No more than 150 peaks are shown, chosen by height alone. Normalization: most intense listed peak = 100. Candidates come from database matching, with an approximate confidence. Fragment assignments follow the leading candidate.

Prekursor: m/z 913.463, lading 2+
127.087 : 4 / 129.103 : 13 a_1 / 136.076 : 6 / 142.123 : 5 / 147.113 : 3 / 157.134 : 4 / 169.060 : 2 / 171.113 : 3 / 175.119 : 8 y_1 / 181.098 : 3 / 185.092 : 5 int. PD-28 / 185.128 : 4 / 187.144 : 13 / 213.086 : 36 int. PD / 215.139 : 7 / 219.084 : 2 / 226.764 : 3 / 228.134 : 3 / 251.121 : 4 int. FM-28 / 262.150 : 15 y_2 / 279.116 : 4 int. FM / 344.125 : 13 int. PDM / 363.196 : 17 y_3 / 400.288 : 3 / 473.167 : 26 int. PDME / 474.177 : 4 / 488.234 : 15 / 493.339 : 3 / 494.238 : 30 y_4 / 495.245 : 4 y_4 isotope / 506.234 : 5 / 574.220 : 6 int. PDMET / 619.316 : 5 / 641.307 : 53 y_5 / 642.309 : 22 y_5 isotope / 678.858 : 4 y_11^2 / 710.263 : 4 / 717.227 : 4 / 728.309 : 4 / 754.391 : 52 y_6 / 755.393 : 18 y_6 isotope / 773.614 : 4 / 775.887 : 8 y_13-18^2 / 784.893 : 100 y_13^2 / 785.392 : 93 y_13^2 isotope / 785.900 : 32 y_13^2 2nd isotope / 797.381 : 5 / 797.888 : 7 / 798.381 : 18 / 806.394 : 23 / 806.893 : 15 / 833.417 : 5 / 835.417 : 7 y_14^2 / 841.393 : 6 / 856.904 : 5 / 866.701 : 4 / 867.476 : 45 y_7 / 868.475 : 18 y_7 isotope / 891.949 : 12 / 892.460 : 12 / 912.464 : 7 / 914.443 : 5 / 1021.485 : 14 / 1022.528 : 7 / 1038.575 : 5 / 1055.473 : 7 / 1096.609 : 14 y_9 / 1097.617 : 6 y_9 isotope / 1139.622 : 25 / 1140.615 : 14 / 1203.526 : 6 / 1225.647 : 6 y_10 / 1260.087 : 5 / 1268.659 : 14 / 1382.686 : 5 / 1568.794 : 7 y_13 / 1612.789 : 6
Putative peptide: [Carbamyl]-LTPDMETKLLFMTSR
Match confidence: 98%
PTMs: carbamylation on the N-terminus | Elemental formula: C79H132N20O25S2 | Calculated monoisotopic mass: 1824.9114 Da | Bonds covered: 12 of 14 | Source protein: Integrator complex subunit 3 (INTS3, Q68E01) | Order not shown by the fragments: P3-D4, T7-K8

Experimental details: The specimen is from Homo sapiens. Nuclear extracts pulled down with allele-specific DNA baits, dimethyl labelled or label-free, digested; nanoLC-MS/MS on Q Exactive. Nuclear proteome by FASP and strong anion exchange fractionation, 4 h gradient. Experimental condition: strain: LoVo. Proteolytic enzyme: trypsin. Frag. method: HCD.